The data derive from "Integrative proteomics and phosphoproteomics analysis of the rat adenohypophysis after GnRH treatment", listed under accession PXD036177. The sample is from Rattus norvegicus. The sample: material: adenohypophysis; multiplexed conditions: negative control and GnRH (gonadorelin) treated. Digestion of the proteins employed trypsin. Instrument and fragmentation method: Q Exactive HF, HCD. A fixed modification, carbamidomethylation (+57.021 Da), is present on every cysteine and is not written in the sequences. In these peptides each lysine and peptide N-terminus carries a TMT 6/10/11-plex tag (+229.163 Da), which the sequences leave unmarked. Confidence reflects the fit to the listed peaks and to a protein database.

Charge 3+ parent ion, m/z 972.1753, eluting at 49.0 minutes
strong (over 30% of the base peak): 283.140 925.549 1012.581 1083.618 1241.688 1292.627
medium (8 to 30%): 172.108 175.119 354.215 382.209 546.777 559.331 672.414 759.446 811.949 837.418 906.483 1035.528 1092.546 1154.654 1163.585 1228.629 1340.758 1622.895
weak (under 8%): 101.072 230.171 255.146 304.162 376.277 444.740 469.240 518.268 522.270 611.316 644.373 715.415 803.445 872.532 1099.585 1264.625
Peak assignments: y1 175.12 | y2 304.16 | y5 644.37 | y6 715.42 | y8 925.55 | y9 1012.58 | y10 1083.62 | y11 1154.65 | y12 1241.69 | y13 1340.76 | y16 1622.90 | y16(2+) 811.95 | b3 559.33 | b4 672.41 | b5 759.45 | b6 906.48 | b7 1035.53 | b8 1092.55 | b9 1163.59 | b10 1292.63 | b9-CH4SO 1099.59 | b10-CH4SO 1228.63 | a10 1264.63 | int. PGQ 283.14 | int. PGQV 382.21 | int. PGQVS 469.24 | immonium Q 101.07 | tag ion 230.17
Plausible peptides:
- ISEISM[Oxidation]EGAEPGQVSAASPLANLIER [firm]
Mods: oxidation on M6; Molecular formula: C121[13C]4H209N32[15N]O44S; Monoisotopic mass: 2913.4956 Da; Mass error: +2.9 ppm; Intensity explained: 86%; Backbone bonds with an ion: 18 of 25; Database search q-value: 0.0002; Neutral mass: 2913.504 Da; Residues whose order the peaks leave open: I1-E3, P11-Q13, P19-L20, N22-I24